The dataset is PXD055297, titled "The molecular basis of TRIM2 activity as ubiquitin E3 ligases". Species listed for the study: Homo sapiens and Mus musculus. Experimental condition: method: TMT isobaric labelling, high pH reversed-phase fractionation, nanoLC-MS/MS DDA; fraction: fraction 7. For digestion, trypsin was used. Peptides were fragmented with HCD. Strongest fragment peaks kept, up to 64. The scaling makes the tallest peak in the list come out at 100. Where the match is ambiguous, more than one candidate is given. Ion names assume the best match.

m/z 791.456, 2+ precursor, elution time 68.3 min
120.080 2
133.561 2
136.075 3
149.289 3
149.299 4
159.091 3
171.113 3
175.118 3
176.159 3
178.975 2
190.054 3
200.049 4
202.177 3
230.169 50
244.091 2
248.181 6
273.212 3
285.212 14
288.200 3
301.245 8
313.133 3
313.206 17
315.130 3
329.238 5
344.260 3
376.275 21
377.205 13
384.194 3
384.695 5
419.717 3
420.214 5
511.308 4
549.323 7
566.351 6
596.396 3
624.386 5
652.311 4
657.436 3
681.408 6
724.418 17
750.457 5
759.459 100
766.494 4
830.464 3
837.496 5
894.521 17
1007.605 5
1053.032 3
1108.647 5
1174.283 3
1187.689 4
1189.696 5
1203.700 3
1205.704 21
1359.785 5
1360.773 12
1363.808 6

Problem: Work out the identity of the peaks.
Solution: 759.459 (prec-CH4SO 2+); 230.169 (whole tag); 376.275 (y1); 1205.704 (y9); 724.418 (y4); 894.521 (y6); 377.205 (b1); 549.323 (y2-NH3); 566.351 (y2); 681.408 (b5-CH4SO); 624.386 (b4-CH4SO); 1108.647 (y8); 1007.605 (y7); 837.496 (y5); 1187.689 (y9-H2O); 511.308 (b3-CH4SO); 159.091 (imm. W)

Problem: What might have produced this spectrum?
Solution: (tmt)-M(ox)PTLGLGTW(kyn)K(tmt) [90%]